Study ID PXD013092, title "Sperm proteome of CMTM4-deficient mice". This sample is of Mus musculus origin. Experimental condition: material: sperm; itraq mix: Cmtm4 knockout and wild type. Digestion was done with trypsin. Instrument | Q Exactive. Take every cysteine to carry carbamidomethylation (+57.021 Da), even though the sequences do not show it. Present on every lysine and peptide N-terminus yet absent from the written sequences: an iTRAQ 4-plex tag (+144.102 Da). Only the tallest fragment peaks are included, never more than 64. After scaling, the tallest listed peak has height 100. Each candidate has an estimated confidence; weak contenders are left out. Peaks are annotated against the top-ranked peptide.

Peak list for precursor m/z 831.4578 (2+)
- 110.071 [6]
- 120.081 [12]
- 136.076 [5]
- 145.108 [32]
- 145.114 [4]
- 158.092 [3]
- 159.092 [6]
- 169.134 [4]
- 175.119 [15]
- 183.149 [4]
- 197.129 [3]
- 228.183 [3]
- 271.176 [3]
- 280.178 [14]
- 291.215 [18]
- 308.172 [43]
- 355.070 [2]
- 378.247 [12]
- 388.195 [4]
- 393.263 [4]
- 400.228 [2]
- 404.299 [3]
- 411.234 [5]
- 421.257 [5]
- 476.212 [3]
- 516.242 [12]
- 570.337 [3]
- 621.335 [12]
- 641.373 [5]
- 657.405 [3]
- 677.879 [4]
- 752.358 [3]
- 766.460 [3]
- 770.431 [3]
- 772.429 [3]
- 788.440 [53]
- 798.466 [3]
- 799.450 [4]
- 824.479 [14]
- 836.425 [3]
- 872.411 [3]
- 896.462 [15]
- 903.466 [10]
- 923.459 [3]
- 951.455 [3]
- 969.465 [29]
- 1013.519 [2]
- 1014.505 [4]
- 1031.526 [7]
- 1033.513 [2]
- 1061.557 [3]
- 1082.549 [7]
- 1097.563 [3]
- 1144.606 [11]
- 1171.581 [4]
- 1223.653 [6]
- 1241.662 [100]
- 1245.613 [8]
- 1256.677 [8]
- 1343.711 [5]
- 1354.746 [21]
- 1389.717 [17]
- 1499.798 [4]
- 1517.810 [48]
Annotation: 291.215: y1, 378.247: y2, 766.460: y6, 903.466: y7, 1031.526: y8, 1144.606: y9, 1241.662: y10, 621.335: y10++, 1354.746: y11, 677.879: y11++, 308.172: b1, 421.257: b2, 896.462: b6, 1171.581: b9, 1013.519: y8-H2O, 1014.505: y8-NH3, 1223.653: y10-H2O, 280.178: a1, 393.263: a2, 476.212: internal-PLQD(+21.98), 120.081: Imm-F, 136.076: Imm-Y, 145.108: intact tag
Possible sequences:
1. YLPLQDFAGISK, carrying a sodium ion in place of a proton (+21.982 Da) at an undetermined site [90%]
Source protein: Flavin-containing monooxygenase (Gm4846, B2RWH8)
Observed mass: 1660.901 Da